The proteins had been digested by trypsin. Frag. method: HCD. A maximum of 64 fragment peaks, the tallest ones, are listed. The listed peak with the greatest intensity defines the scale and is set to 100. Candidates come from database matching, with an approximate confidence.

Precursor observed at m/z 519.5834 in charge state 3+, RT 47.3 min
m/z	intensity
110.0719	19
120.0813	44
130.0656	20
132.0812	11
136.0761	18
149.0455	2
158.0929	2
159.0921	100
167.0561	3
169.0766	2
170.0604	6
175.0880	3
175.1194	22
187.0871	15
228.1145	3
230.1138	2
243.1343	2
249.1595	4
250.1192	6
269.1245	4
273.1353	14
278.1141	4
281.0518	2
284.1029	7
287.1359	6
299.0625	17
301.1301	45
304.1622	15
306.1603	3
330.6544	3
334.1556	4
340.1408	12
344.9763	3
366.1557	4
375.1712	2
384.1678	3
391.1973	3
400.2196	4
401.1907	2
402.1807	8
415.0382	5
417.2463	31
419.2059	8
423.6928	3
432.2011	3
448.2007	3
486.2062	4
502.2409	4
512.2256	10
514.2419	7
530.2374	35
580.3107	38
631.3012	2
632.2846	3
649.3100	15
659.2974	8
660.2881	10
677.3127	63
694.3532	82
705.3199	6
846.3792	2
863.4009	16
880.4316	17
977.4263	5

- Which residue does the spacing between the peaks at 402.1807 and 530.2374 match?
  The match is glutamine (Q): gap 128.0567, residue mass 128.0586.

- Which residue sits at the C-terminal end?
  R, arginine.

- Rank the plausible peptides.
  1. HYTQFWNYLER (prob. 0.99)

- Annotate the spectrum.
  immonium H (110.0719) | immonium F (120.0813) | immonium Y (136.0761) | y_1-NH3 (158.0929) | immonium W (159.0921) | y_1 (175.1194) | int. TQ (230.1138) | int. LE (243.1343) | int. NY-CO (250.1192) | a_2 (273.1353) | int. NY (278.1141) | y_2-NH3 (287.1359) | b_2 (301.1301) | y_2 (304.1622) | int. FW-CO (306.1603) | int. FW (334.1556) | b_3-H2O (384.1678) | int. NYL (391.1973) | y_3-NH3 (400.2196) | b_3 (402.1807) | y_3 (417.2463) | b_6++ (432.2011) | int. FWN (448.2007) | a_4 (502.2409) | b_4-H2O (512.2256) | b_4 (530.2374) | y_4 (580.3107) | b_5-H2O (659.2974) | y_5 (694.3532) | y_6-NH3 (863.4009) | y_6 (880.4316) | b_7 (977.4263)

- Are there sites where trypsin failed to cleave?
  No missed cleavages.

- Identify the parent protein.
  Tumor necrosis factor receptor superfamily member 6B (TNFRSF6B, O95407), residues 77 to 87.